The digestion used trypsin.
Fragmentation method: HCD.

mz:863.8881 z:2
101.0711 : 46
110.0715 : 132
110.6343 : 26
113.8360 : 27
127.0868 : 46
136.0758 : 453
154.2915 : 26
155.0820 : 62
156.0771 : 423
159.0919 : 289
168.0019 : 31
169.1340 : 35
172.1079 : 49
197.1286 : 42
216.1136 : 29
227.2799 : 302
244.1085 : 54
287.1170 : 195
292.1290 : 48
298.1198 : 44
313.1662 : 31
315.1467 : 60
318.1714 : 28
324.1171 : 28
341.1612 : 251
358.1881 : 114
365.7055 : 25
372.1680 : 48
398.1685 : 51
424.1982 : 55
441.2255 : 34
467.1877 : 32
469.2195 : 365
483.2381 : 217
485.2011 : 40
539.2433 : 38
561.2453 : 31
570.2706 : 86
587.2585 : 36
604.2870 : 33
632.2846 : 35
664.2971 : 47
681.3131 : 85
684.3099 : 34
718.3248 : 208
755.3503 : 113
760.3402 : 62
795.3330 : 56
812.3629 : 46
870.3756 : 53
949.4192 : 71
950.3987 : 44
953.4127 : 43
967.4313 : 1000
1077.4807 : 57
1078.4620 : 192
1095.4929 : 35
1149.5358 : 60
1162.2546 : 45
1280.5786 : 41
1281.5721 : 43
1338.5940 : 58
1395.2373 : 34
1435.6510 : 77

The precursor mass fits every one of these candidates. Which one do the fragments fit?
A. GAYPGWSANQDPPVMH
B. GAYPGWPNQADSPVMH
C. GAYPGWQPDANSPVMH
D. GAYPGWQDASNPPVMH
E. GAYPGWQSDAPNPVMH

Best fit: C
The b and y ions that match come to 11 for A, 11 for B, 16 for C, 12 for D and 12 for E.

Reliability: almost certain
Assigned peaks:
ion	m/z
a2	101.07
imm. H	110.07
int(PG-28)	127.09
imm. Y	136.08
int(PG)	155.08
y1	156.08
imm. W	159.09
int(PV-28)	169.13
int(PV)	197.13
int(GW-28)	216.11
int(GW)	244.11
y2	287.12
b3	292.13
int(WQ)	315.15
int(PGW)	341.16
int(GWQ)	372.17
int(PDAN)	398.17
int(PGWQ)	469.22
y4	483.24
int(PDANS)	485.20
y10-18^2	539.24
y5	570.27
a6	604.29
b6	632.28
y6	684.31
y13^2	718.32
y7	755.35
b7	760.34
y8	870.38
y9-18	949.42
y9-17	950.40
y9	967.43
y10-18	1077.48
y10-17	1078.46
y10	1095.49
y11	1281.57
y12	1338.59
y13	1435.65